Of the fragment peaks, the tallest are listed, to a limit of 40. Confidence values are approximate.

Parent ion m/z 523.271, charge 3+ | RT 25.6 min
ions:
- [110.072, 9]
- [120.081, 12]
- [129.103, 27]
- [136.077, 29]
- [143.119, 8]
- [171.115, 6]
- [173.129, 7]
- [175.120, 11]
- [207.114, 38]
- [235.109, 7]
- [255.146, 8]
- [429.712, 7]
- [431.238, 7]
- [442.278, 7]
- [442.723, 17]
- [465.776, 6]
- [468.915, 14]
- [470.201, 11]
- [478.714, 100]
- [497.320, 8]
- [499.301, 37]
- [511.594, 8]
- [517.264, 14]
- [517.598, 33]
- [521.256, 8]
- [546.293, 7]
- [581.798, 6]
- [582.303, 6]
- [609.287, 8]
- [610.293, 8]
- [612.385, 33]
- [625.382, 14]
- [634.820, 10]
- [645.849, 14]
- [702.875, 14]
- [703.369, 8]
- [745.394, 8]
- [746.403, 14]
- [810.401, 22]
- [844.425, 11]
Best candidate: YNKLNLGDIGGIPR and a calcium ion in place of two protons (+37.947 Da), position not fixed by the fragments
Posterior probability: 0.90
Neutral mass: 1566.791 Da
Peaks accounted for: 136.077 [immonium Y] | 143.119 [int LG-CO] | 171.115 [int LG] | 175.120 [y1] | 255.146 [y2-NH3] | 442.278 [y4] | 468.915 [y13+++] | 470.201 [b8-NH3++] | 478.714 [b8++] | 499.301 [y5] | 517.264 [precursor-H2O+++] | 517.598 [precursor-NH3+++] | 581.798 [y11++] | 582.303 [y11++ isotope] | 612.385 [y6] | 645.849 [y12++] | 702.875 [y13++]

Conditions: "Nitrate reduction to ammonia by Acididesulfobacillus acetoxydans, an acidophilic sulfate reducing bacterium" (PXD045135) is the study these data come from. The sample under study is from Acididesulfobacillus acetoxydans. Sample details: strain: DSM 29876; material: cells; medium: anoxic basal medium with glycerol and yeast extract; time: mid-exponential phase; treatment: nitrate as electron acceptor (20 mM nitrate). The proteins were cleaved with trypsin. The instrument was Orbitrap Exploris 480, and the fragmentation method was HCD.